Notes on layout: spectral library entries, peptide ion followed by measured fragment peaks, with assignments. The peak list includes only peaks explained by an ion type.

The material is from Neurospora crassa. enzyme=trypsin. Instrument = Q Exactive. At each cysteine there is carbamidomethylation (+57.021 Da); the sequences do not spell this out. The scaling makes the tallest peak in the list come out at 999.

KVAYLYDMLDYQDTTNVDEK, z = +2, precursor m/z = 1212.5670
(101.108,139) (a1),
(129.103,999) (y1-H2O),
(130.086,154) (y1-NH3),
(136.076,586) (Y immonium),
(147.113,271) (y1),
(200.176,183) (a2),
(207.113,145) (int AY-CO),
(210.161,164) (b2-H2O),
(235.108,322) (int AY),
(258.145,549) (y2-H2O),
(276.155,345) (y2),
(279.098,104) (int YD),
(281.197,168) (b3-H2O),
(299.206,209) (b3),
(334.177,172) (int VAY),
(348.192,359) (int AYL),
(391.183,384) (y3),
(434.278,196) (a4),
(462.273,195) (b4),
(490.250,206) (y4),
(547.360,312) (a5),
(575.356,317) (b5),
(604.294,261) (y5),
(705.335,170) (y6),
(806.387,253) (y7),
(853.440,181) (b7),
(921.411,173) (y8),
(984.481,106) (b8),
(1327.542,164) (y11)
Confidence in the match: 99%

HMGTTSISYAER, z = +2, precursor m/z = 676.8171
(110.072,999) (H immonium),
(136.076,171) (Y immonium),
(158.092,111) (y1-NH3),
(175.119,527) (y1),
(241.111,164) (a2),
(269.107,409) (b2),
(308.120,107) (b3-H2O),
(625.291,75) (y5),
(825.408,80) (y7),
(1066.505,83) (y10-H2O),
(1084.528,556) (y10),
(1215.567,276) (y11)
Confidence in the match: 99%

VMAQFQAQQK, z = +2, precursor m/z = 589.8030
(101.072,318) (Q immonium),
(104.053,86) (M immonium),
(120.081,553) (F immonium),
(129.103,999) (y1-H2O),
(130.087,408) (y1-NH3),
(147.113,656) (y1),
(203.122,897) (a2),
(231.116,469) (b2),
(258.145,382) (y2-NH3),
(386.203,168) (y3-NH3),
(474.268,366) (y4),
(585.302,74) (y5-NH3),
(602.320,80) (y5),
(749.394,343) (y6),
(948.484,209) (y8)
Confidence in the match: 99%